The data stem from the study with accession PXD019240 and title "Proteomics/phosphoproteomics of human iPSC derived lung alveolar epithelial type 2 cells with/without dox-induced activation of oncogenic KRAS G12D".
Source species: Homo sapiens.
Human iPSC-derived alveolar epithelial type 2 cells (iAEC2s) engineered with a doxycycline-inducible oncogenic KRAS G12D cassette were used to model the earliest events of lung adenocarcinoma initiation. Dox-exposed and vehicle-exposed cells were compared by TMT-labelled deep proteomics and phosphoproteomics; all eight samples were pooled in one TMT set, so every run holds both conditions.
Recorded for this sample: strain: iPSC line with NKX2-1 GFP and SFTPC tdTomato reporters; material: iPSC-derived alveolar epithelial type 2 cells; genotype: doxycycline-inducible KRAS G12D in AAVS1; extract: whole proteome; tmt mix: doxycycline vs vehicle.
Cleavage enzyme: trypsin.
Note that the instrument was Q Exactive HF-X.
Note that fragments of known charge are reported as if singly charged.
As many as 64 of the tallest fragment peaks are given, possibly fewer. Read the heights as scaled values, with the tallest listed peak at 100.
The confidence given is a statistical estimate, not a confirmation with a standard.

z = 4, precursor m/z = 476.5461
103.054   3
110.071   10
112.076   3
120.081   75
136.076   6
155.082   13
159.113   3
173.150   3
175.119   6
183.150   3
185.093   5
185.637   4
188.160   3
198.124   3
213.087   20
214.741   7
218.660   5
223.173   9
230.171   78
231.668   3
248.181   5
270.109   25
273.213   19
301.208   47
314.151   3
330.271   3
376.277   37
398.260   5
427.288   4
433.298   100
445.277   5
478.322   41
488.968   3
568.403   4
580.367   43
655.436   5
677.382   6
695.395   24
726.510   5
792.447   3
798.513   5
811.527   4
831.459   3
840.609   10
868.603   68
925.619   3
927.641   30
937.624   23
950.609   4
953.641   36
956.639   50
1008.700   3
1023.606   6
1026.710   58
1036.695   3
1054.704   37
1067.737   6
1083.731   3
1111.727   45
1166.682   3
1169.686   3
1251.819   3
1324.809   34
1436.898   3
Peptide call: [+229.1629]-APLK[+229.1629]SVGPDFGK[+229.1629]
Confidence in the match: 99%
Formula: C80[13C]12H150N17[15N]3O22 | Monoisotopic mass: 1902.1547 Da | Mass error: +0.3 ppm | Explained intensity: 74% | Backbone bonds with an ion: 10 of 11 | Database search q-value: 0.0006 | Source protein: DNA-dependent protein kinase catalytic subunit (PRKDC, P78527) | Location: 2691-2702 | Neutral mass: 1902.155 Da
Peak annotations: 120.081 = Imm-F | 155.082 = internal GP | 185.093 = internal PD-CO | 213.087 = internal PD | 230.171 = cleaved tag | 270.109 = internal GPD | 273.213 = a1 | 301.208 = b1 | 376.277 = y1 | 398.260 = b2 | 433.298 = y2 | 478.322 = b5^2+ | 568.403 = internal PLK[+229.1629] | 580.367 = y3 | 655.436 = internal PLK[+229.1629]S | 677.382 = y4-H2O | 695.395 = y4 | 792.447 = y5 | 811.527 = internal PLK[+229.1629]SVG | 831.459 = y6-H2O | 840.609 = a4 | 868.603 = b4 | 937.624 = b5-H2O | 1026.710 = a6 | 1036.695 = b6-H2O | 1054.704 = b6 | 1083.731 = a7 | 1111.727 = b7